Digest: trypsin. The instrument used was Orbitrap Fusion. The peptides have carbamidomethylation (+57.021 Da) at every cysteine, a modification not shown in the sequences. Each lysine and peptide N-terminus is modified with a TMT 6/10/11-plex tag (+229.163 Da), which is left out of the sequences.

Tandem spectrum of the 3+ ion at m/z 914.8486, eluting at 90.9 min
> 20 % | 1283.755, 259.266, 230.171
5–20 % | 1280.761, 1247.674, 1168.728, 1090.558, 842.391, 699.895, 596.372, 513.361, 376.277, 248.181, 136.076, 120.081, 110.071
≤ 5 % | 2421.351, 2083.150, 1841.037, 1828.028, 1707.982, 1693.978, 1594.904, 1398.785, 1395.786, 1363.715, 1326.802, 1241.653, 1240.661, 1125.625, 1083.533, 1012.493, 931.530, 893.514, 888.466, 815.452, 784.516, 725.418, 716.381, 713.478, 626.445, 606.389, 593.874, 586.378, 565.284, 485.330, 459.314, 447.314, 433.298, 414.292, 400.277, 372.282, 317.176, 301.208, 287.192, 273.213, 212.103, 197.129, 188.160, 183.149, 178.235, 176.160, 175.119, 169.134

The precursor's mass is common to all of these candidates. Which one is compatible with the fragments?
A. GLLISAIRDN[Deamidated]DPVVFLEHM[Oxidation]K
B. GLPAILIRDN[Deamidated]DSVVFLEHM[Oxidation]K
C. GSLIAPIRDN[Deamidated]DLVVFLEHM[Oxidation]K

A; GLLISAIRDN[Deamidated]DPVVFLEHM[Oxidation]K.

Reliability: 98%
Fragment ions: 110.071 -> imm. H; 120.081 -> imm. F; 230.171 -> tag ion; 287.192 -> b1; 372.282 -> a2; 376.277 -> y1; 400.277 -> b2; 459.314 -> y2-CH4SO; 513.361 -> b3; 596.372 -> y3-CH4SO; 626.445 -> b4; 699.895 -> b11(2+); 713.478 -> b5; 725.418 -> y4-CH4SO; 784.516 -> b6; 893.514 -> p-CH4SO(3+); 1168.728 -> b9; 1280.761 -> y9-CH4SO; 1283.755 -> b10; 1395.786 -> y10-CH4SO; 1398.785 -> b11; 1594.904 -> b13; 1693.978 -> b14; 1841.037 -> b15